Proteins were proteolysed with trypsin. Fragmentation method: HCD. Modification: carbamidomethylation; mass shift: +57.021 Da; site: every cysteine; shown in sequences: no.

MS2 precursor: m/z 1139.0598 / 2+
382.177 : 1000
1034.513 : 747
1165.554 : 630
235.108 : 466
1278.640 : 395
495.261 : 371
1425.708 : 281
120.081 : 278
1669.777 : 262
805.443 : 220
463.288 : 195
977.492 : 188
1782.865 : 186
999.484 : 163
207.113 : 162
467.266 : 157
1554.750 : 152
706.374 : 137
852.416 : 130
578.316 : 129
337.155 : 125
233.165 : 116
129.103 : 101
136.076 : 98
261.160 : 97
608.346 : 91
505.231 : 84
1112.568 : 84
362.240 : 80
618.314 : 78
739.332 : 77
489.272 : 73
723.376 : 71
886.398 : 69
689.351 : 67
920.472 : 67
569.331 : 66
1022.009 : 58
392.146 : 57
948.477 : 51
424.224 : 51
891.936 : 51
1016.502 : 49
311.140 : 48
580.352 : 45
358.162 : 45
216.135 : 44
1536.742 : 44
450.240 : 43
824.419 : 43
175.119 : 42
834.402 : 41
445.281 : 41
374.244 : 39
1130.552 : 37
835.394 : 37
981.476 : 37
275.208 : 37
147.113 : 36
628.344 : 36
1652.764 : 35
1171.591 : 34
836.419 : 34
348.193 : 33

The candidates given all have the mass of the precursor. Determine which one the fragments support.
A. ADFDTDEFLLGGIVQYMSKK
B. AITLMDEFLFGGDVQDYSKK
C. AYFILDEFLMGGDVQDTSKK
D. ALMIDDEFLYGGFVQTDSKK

C, AYFILDEFLMGGDVQDTSKK. b and y ions matched to peaks: 3 for A, 4 for B, 28 for C and 7 for D.

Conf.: almost certain, 99%
Fragment assignments: 147.113 y1, 275.208 y2, 362.240 y3, 463.288 y4, 578.316 y5, 706.374 y6, 805.443 y7, 920.472 y8, 977.492 y9, 1034.513 y10, 1165.554 y11, 1278.640 y12, 1425.708 y13, 1554.750 y14, 1669.777 y15, 835.394 y15^2+, 1782.865 y16, 891.936 y16^2+, 948.477 y17^2+, 1022.009 y18^2+, 235.108 b2, 382.177 b3, 495.261 b4, 608.346 b5, 723.376 b6, 852.416 b7, 999.484 b8, 1112.568 b9, 129.103 y1-H2O, 445.281 y4-H2O, 689.351 y6-NH3, 1016.502 y10-H2O, 1536.742 y14-H2O, 1652.764 y15-NH3, 834.402 b7-H2O, 981.476 b8-H2O, 207.113 a2, 467.266 a4, 580.352 a5, 824.419 a7, 1130.552 prec-NH3^2+, 216.135 internal-SK, 233.165 internal-FI-CO, 261.160 internal-FI, 311.140 internal-YF, 358.162 internal-LDE, 374.244 internal-FIL, 392.146 internal-DEF, 424.224 internal-YFI, 489.272 internal-FILD, 505.231 internal-LDEF, 120.081 imm F, 136.076 imm Y